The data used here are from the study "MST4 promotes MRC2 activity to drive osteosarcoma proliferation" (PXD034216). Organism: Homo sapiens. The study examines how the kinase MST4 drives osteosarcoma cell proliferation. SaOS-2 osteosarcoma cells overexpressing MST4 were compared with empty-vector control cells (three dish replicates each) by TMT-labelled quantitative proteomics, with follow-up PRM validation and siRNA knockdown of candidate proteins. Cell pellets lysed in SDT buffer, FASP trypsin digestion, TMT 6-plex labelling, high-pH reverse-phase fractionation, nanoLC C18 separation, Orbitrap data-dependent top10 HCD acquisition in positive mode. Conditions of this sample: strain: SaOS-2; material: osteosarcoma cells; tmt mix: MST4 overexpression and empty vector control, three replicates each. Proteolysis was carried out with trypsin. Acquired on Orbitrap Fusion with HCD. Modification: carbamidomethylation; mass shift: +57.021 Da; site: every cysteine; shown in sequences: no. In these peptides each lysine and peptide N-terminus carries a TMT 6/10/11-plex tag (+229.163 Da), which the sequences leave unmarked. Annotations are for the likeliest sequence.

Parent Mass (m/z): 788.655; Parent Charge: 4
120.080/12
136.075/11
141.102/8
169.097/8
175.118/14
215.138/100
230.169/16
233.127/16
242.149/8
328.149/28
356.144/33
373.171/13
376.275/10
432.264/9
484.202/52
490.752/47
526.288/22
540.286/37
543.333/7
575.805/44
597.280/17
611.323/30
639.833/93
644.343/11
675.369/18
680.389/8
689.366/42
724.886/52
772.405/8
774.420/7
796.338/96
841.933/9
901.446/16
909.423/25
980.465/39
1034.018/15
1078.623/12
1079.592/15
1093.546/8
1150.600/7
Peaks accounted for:
mz,ion
230.17,tag ion
901.45,b6
1034.02,y17++
175.12,y1
644.34,b4
432.26,b2
841.93,y13++
772.41,b5
Suggested sequence: TTPDQELAPASEPVWERPWSVEEIR [0.90]
Theoretical neutral mass: 3150.5825 Da
Share of listed intensity explained: 10%
Bond coverage: 7 of 24
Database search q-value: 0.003
Protein's organism: Homo sapiens
Neutral mass: 3150.591 Da